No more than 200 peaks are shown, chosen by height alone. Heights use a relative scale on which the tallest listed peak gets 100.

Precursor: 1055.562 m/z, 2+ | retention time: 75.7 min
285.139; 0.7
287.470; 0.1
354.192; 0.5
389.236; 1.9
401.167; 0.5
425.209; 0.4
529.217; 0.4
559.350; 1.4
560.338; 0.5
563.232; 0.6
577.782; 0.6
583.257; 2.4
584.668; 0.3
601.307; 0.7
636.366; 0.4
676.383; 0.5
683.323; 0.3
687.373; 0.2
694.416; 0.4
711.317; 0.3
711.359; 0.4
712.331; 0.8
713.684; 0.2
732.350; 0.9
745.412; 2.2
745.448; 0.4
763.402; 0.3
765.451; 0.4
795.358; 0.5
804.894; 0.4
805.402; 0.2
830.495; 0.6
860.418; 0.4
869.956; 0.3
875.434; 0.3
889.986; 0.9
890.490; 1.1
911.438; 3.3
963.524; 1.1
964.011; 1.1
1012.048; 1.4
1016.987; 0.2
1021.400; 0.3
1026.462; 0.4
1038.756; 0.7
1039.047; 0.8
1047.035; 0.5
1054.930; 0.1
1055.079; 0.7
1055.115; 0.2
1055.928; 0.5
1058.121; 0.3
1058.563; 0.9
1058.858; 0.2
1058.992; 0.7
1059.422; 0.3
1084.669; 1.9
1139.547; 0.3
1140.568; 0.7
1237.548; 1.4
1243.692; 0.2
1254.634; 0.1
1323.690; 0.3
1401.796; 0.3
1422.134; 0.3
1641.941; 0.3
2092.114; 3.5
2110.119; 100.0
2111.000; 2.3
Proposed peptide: SPFHNQTVDLLIADGLIEK
How sure: very likely, 90%
Also possible: nothing close
Formula: C95H152N24O30
Theoretical neutral mass: 2109.1106 Da
Matched intensity: 81%
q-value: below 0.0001
Residues whose order the peaks leave open: T7-V8, A13-D14, I17-K19
Annotation: 389.236 y(3)+ +IEK | 559.350 y(5)+ +GL | 745.412 y(7)+ +AD | 1084.669 y(10)+ +LLI | 1641.941 y(15)+ | 889.986 y(16)++ +H | 963.524 y(17)++ +F | 1012.048 y(18)++ +P | 583.257 b(5)+ | 711.317 b(6)+ +Q | 911.438 b(8)+ +TV | 1026.462 b(9)+ +D | 1139.547 b(10)+ +L | 804.894 b(15)++ | 795.358 b(7)-NH3+ | 683.323 a(6)+ | 1047.035 p-NH3++ | 2110.119 p+ | 805.402 b(15)++ iso1 | 890.490 y(16)++ iso1

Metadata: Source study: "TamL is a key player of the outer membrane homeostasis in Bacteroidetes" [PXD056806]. Biological source: Flavobacterium johnsoniae. Recorded for this sample: medium: CYE medium. The protein sample was treated with trypsin for digestion. Which instrument? timsTOF Pro.